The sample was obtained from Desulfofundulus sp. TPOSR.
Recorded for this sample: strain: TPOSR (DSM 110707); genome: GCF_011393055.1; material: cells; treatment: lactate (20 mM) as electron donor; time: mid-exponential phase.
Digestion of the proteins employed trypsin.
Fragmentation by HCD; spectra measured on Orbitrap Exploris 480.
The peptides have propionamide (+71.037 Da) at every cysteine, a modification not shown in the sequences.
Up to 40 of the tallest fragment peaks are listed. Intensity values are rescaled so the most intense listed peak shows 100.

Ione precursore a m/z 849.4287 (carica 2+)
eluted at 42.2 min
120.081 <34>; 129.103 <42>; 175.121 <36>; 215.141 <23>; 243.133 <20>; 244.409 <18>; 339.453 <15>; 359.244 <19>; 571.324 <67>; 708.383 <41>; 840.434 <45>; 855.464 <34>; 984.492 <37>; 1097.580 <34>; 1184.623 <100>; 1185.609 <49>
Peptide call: ELDGVSLEFHPDALR
Confidence: almost certain
Also possible: none
Modified residues: none; Chemical formula: C75H116N20O25; Monoisotopic mass: 1696.8420 Da; Mass error: +0.5 ppm; Bond coverage: 9 of 14; Precursor neutral mass: 1696.843 Da; Cleavage: one end was not made by the enzyme
Peak annotations: 1184.623 [y10], 571.324 [y5], 840.434 [precursor-H2O^2+], 708.383 [y6], 984.492 [y8], 175.121 [y1], 120.081 [Imm-F], 855.464 [y7], 1097.580 [y9], 215.141 [a2], 243.133 [b2], 359.244 [y3]